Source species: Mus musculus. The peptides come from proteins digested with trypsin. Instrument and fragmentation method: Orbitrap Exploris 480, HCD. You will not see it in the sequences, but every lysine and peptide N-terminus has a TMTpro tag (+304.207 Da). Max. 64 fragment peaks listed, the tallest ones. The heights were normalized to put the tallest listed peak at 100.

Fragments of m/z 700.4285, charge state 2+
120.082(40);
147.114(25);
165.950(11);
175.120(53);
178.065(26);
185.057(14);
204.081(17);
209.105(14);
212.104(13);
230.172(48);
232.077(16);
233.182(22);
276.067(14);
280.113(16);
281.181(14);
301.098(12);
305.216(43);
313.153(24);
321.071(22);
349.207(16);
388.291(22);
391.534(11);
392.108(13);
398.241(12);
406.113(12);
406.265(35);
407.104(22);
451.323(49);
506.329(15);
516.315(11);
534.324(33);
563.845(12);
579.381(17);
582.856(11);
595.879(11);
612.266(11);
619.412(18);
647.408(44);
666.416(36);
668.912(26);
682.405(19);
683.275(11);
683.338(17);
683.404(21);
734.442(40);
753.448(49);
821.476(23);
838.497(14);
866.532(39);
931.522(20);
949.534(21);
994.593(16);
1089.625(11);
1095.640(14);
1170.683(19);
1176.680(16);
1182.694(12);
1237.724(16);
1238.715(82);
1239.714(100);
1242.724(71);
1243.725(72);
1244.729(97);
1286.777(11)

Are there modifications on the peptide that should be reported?
Nope.

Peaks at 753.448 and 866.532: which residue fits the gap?
A residue mass of 113.084, that of leucine or isoleucine (L/I), matches the observed gap of 113.084.

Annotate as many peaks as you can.
y4	753.448
y1	451.323
b3	647.408
whole tag	305.216
b4	734.442
y5	866.532
y3	666.416
b1	406.265
b2	534.324
b5	821.476
b6	949.534
b6-H2O	931.522
a3	619.412
y2	579.381
y6	994.593
a2	506.329
b2-H2O	516.315

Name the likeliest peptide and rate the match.
TQLSSQK
P(correct): 99%

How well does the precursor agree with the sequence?
The calculated m/z equals 700.4237; accordingly, the error equals +6.9 ppm.

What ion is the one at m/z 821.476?
The ion at m/z 821.476 is b5, corresponding to the first 5 residues (TQLSS), charge 1+.

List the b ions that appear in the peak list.
b1, b2, b3, b4, b5 and b6.